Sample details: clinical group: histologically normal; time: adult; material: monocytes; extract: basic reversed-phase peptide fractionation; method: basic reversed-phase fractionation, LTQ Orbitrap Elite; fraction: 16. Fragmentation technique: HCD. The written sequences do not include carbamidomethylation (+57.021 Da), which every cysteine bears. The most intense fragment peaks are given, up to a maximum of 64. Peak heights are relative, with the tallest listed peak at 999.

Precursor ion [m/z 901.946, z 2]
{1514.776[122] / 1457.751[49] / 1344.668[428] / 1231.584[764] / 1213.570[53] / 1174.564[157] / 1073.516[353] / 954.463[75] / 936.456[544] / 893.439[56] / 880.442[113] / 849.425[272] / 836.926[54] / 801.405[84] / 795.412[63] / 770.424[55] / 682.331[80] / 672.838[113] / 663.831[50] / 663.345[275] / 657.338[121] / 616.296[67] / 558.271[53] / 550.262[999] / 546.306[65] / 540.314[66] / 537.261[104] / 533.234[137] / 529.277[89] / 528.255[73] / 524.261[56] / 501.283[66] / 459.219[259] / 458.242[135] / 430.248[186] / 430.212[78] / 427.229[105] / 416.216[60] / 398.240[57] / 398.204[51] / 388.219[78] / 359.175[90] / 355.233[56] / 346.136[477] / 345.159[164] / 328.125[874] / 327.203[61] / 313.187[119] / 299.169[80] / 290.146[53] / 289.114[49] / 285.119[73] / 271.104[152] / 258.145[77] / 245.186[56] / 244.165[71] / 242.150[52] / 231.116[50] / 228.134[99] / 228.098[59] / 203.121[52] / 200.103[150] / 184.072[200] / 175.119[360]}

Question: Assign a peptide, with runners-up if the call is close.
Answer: {"[+43.0058]-SASGLLGTHSWLPYDR": "99%"}

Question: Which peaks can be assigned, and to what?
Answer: 175.119: y1+, 184.072: b2-H2O+, 258.145: internal SGL, 271.104: b3-H2O+, 289.114: b3+, 290.146: y2+, 328.125: b4-H2O+, 346.136: b4+, 459.219: b5+, 524.261: internal HSWL, 528.255: y8-H2O++, 533.234: y4-NH3+, 537.261: y8++, 550.262: y4+, 616.296: y10++, 663.345: y5+, 663.831: y11-H2O++, 672.838: y11++, 801.405: y14++, 836.926: y15++, 849.425: y6+, 893.439: precursor-NH3++, 936.456: y7+, 954.463: b10+, 1073.516: y8+, 1174.564: y9+, 1213.570: y10-H2O+, 1231.584: y10+, 1344.668: y11+, 1457.751: y12+, 1514.776: y13+

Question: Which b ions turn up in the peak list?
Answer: b3, b4, b5 and b10.

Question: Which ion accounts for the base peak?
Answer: It is y4+ at m/z 550.262: the last 4 residues (PYDR), charge 1+.

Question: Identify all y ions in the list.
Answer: y1, y2, y4, y5, y6, y7, y8, y9, y10, y11, y12, y13, y14 and y15.

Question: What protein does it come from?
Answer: Neurobeachin-like protein 2 (NBEAL2, Q6ZNJ1), residues 2412 to 2427.